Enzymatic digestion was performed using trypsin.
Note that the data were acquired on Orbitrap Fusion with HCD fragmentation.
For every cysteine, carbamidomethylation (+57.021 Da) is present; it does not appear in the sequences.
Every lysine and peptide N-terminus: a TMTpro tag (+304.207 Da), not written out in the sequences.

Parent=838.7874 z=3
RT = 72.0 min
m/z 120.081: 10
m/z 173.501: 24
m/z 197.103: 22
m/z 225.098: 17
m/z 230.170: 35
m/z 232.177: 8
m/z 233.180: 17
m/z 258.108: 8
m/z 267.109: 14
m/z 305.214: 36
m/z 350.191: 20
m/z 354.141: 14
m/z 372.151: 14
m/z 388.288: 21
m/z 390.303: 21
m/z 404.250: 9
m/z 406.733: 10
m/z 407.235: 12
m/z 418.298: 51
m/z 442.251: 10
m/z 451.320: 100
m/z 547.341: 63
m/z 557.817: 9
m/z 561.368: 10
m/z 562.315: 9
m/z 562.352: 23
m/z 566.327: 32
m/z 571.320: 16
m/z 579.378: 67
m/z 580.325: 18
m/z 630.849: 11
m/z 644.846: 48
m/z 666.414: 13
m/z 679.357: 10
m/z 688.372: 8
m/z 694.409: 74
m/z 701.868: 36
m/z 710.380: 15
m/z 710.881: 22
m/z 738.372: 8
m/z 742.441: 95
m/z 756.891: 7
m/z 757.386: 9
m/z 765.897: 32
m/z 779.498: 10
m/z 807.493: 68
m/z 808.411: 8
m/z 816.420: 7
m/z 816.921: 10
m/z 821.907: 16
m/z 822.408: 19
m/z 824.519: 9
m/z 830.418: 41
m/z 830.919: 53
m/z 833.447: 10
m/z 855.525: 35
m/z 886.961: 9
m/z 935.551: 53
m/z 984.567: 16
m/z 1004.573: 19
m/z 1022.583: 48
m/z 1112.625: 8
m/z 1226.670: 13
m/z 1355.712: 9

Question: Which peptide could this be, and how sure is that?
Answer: IEFLQSHENQEIYQK [secure, 99%]

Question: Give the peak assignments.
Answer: imm F = 120.08 | internal SH-CO = 197.10 | internal SH = 225.10 | internal QE = 258.11 | internal HE = 267.11 | whole tag = 305.21 | internal SHE = 354.14 | internal ENQ = 372.15 | a1 = 390.30 | b1 = 418.30 | y1 = 451.32 | b2 = 547.34 | y2-H2O = 561.37 | y2-NH3 = 562.35 | b7-H2O²⁺ = 571.32 | y2 = 579.38 | b7²⁺ = 580.33 | b8²⁺ = 644.85 | a3 = 666.41 | b3 = 694.41 | b9²⁺ = 701.87 | y9-NH3²⁺ = 738.37 | y3 = 742.44 | b10-H2O²⁺ = 756.89 | b10-NH3²⁺ = 757.39 | b10²⁺ = 765.90 | a4 = 779.50 | b4 = 807.49 | b11-NH3²⁺ = 821.91 | b11-NH3²⁺ iso1 = 822.41 | b11²⁺ = 830.42 | b11²⁺ iso1 = 830.92 | y4 = 855.53 | b12²⁺ = 886.96 | b5 = 935.55 | y5 = 984.57 | b6-H2O = 1004.57 | b6 = 1022.58 | y6 = 1112.63 | y7 = 1226.67 | y8 = 1355.71